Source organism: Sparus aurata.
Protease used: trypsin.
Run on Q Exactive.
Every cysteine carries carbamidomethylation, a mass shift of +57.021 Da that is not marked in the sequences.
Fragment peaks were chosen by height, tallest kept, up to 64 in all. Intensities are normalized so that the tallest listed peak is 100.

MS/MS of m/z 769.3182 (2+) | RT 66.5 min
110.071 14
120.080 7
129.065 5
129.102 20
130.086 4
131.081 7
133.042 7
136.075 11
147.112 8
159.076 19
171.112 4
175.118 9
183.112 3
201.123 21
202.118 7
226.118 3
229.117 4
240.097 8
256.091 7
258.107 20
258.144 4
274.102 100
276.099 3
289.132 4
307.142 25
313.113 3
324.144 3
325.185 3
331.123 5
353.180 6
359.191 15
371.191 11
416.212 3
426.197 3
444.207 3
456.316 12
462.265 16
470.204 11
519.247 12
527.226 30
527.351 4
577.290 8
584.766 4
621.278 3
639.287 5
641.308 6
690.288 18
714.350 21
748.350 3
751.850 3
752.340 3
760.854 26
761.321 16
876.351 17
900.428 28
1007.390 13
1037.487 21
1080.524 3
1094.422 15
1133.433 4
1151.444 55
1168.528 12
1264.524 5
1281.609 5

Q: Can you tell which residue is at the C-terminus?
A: K (lysine).

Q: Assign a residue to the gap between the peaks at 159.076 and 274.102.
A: A gap of 115.026 fits aspartate (D), residue mass 115.027.

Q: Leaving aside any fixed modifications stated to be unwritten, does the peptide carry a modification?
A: No, nothing to report.

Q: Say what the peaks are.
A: 129.102 is y1-H2O; 130.086 is y1-NH3; 131.081 is a2; 133.042 is imm C(cam); 136.075 is imm Y; 147.112 is y1; 159.076 is b2; 171.112 is internal IG; 201.123 is internal DI-CO; 229.117 is internal DI; 256.091 is b3-H2O; 258.144 is internal IGS; 274.102 is b3; 276.099 is internal GSM; 289.132 is y2-H2O; 307.142 is y2; 416.212 is a5; 426.197 is b5-H2O; 444.207 is b5; 470.204 is y3; 527.226 is y4; 690.288 is y5; 761.321 is y6; 876.351 is y7; 1007.390 is y8; 1094.422 is y9; 1133.433 is y10-H2O; 1151.444 is y10; 1264.524 is y11

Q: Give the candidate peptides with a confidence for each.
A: TGDIGSMDAYGYCK (prob. 99%)
Probably mixed in: EQIMHWHDSLSR, 2+, precursor 769.86. Ions: 175.118 is y1; 258.107 is b2; 371.191 is b3; 462.265 is y4; 577.290 is y5; 639.287 is b5; 714.350 is y6; 900.428 is y7; 1037.487 is y8; 1168.528 is y9; 1281.609 is y10